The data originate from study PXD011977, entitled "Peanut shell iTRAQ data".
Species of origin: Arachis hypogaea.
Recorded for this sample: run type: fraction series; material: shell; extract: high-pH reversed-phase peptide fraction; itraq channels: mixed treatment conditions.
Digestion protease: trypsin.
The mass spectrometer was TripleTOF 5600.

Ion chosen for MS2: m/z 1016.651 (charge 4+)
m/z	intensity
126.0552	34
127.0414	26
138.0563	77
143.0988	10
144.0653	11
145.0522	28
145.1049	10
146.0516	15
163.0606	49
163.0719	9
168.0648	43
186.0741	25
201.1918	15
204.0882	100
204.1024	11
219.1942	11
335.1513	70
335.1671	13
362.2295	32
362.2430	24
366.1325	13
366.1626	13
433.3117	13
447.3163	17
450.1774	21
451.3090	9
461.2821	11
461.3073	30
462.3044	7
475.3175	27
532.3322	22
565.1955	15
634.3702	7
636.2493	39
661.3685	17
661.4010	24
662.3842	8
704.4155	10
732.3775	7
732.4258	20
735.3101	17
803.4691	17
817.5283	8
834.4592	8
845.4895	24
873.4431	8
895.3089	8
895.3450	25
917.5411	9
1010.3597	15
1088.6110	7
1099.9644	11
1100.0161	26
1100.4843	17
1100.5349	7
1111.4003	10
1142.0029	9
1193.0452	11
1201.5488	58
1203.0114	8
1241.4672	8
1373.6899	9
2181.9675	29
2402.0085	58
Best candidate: [iTRAQ8plex]-GVAEALNETDC[Carbamidomethyl]VADDC[Carbamidomethyl]R with an N-glycan of about 1865 Da, composition not settled, fairly confident, 90%
Precursor neutral mass: 4062.575 Da
Annotated peaks:
204.0882: HexNAc
138.0563: HexNAc fragment
335.1513: y2
1201.5488: Y1²⁺
168.0648: HexNAc-2H2O
636.2493: y5
362.2295: b1
461.3073: b2
1100.0161: Y0²⁺
895.3450: y7
186.0741: HexNAc-H2O
845.4895: b6
532.3322: b3
450.1774: y3
732.4258: b5
735.3101: y6
1010.3597: y8
565.1955: y4
366.1325: HexHexNAc
433.3117: a2
144.0653: HexNAc fragment
1111.4003: y9